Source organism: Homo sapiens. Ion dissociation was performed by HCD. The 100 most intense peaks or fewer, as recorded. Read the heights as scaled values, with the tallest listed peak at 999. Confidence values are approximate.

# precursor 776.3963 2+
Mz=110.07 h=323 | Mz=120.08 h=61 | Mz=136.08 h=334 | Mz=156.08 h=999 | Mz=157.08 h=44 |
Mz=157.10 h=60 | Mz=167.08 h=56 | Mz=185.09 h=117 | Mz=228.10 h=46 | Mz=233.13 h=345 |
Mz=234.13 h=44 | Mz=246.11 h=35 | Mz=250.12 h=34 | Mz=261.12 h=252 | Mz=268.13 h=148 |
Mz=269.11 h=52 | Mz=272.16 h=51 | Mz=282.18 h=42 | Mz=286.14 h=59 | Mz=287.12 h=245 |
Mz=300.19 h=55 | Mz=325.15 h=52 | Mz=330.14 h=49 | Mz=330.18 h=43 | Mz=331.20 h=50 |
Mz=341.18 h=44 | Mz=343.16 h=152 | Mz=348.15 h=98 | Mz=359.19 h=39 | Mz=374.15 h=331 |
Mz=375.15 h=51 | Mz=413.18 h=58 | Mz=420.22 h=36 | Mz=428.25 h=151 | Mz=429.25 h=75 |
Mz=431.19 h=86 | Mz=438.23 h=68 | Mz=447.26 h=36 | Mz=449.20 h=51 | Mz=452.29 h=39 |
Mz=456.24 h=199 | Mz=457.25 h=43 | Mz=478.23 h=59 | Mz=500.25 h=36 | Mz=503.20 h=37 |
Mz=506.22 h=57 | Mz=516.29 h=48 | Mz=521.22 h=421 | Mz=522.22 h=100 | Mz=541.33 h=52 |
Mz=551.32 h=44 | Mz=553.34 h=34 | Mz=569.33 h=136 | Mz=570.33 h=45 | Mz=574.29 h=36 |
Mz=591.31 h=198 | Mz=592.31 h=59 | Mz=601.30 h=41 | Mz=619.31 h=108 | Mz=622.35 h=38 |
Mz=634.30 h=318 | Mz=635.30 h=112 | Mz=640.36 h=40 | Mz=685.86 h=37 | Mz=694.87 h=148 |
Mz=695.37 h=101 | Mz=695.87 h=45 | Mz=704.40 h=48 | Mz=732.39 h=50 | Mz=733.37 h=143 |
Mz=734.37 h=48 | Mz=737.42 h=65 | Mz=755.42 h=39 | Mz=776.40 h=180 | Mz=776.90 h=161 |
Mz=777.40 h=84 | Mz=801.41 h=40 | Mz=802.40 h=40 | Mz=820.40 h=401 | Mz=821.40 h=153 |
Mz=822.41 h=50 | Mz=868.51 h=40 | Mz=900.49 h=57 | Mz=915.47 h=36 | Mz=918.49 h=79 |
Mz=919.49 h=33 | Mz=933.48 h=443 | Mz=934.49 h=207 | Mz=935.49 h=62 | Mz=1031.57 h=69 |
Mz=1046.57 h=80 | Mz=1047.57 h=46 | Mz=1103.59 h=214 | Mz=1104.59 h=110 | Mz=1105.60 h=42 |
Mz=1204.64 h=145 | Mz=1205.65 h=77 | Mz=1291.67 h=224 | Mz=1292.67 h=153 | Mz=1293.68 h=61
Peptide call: YPSTGILSVIFSMH - 99%
PTMs: none; Molecular formula: C72H110N16O20S; Calculated mass: 1550.7803 Da; Share of listed intensity explained: 90%; Protein match: CMP-N-acetylneuraminate-beta-galactosamide-alpha-2,3-sialyltransferase 1 (ST3GAL1, Q11201); Order not shown by the fragments: none
Peak labels:
m/z 110.07: immonium H
m/z 120.08: immonium F
m/z 136.08: immonium Y
m/z 156.08: y1
m/z 157.08: y1 13C
m/z 157.10: int(PS-CO)
m/z 167.08: int(PS-H2O)
m/z 185.09: int(PS)
m/z 228.10: int(STG-H2O)
m/z 233.13: a2
m/z 234.13: a2 13C
m/z 246.11: int(STG)
m/z 261.12: b2
m/z 268.13: int(PST-H2O)
m/z 269.11: y2-H2O
m/z 272.16: int(TGI)
m/z 282.18: int(LSV-H2O)
m/z 286.14: int(PST)
m/z 287.12: y2
m/z 300.19: int(LSV)
m/z 330.14: b3-H2O
m/z 343.16: int(PSTG)
m/z 348.15: b3
m/z 359.19: int(STGI)
m/z 374.15: y3
m/z 375.15: y3 13C
m/z 431.19: b4-H2O
m/z 447.26: int(SVIF)
m/z 449.20: b4
m/z 456.24: int(PSTGI)
m/z 457.25: int(PSTGI) 13C
m/z 478.23: a5
m/z 503.20: y4-H2O
m/z 506.22: b5
m/z 521.22: y4
m/z 522.22: y4 13C
m/z 569.33: int(PSTGIL)
m/z 570.33: int(PSTGIL) 13C
m/z 591.31: a6
m/z 592.31: a6 13C
m/z 601.30: b6-H2O
m/z 619.31: b6
m/z 634.30: y5
m/z 635.30: y5 13C
m/z 685.86: y13-H2O++
m/z 694.87: y13++
m/z 695.37: y13++ 13C
m/z 695.87: y13++ 13C2
m/z 704.40: a7
m/z 732.39: b7
m/z 733.37: y6
m/z 734.37: y6 13C
m/z 776.40: precursor++
m/z 776.90: precursor++ 13C
m/z 777.40: precursor++ 13C2
m/z 801.41: b8-H2O
m/z 820.40: y7
m/z 821.40: y7 13C
m/z 822.41: y7 13C2
m/z 900.49: b9-H2O
m/z 915.47: y8-H2O
m/z 918.49: b9
m/z 919.49: b9 13C
m/z 933.48: y8
m/z 934.49: y8 13C
m/z 935.49: y8 13C2
m/z 1031.57: b10
m/z 1046.57: y9
m/z 1047.57: y9 13C
m/z 1103.59: y10
m/z 1104.59: y10 13C
m/z 1105.60: y10 13C2
m/z 1204.64: y11
m/z 1205.65: y11 13C
m/z 1291.67: y12
m/z 1292.67: y12 13C
m/z 1293.68: y12 13C2